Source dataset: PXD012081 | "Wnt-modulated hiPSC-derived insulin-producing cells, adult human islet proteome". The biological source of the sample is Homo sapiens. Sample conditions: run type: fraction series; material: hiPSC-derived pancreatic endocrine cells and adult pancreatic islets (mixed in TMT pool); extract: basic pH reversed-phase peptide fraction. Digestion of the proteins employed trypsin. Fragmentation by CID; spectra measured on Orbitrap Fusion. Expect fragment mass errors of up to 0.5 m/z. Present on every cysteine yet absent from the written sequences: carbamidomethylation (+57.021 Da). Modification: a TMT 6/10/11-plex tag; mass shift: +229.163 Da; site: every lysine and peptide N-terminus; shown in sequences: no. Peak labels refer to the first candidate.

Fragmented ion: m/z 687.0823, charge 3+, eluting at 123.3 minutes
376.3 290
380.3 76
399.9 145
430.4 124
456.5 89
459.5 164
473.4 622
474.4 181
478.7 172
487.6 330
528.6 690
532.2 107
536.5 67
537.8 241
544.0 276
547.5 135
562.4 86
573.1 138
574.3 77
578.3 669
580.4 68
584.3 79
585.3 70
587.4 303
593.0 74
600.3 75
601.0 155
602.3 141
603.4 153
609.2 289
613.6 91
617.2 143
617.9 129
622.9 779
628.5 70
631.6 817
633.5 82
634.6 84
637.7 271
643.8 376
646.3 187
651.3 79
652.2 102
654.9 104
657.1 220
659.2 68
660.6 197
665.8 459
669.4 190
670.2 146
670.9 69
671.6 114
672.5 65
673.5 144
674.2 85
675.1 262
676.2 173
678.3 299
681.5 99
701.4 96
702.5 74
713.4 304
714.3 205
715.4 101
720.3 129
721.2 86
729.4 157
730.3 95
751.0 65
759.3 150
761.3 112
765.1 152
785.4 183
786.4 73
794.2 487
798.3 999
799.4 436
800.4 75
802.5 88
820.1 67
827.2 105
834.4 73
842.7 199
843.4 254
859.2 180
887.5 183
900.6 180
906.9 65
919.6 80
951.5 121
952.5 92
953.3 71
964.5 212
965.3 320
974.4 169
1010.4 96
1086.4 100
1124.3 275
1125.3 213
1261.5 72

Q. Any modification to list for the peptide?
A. None to report.

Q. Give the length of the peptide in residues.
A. 15 amino acid residues.

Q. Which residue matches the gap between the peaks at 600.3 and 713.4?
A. The residue mass of leucine or isoleucine (L/I) is 113.1, which matches the gap of 113.1.

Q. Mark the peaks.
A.
| m/z | ion |
|---|---|
| 376.3 | y1 |
| 399.9 | y5++ |
| 473.4 | y2 |
| 474.4 | y2 13C |
| 487.6 | y11+++ |
| 584.3 | y3-H2O |
| 600.3 | b4 |
| 602.3 | y3 |
| 631.6 | b10++ |
| 670.9 | b11-H2O++ |
| 674.2 | y10++ |
| 701.4 | y4 |
| 713.4 | b5 |
| 729.4 | b12++ |
| 794.2 | b13++ |
| 798.3 | y5 |
| 799.4 | y5 13C |
| 802.5 | y13++ |
| 842.7 | b14++ |
| 859.2 | y14++ |
| 1261.5 | b10 |

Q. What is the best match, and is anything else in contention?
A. {"LISGLPSLNHPVEPK": "99%"}

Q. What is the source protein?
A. N-alpha-acetyltransferase 25, NatB auxiliary subunit (NAA25, Q14CX7), residues 696 to 710.

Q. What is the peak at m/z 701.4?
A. Peak at m/z 701.4, assigned y4: the last 4 residues (VEPK), charge 1+.

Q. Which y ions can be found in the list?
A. y1, y2, y3, y4, y5, y10, y11, y13 and y14.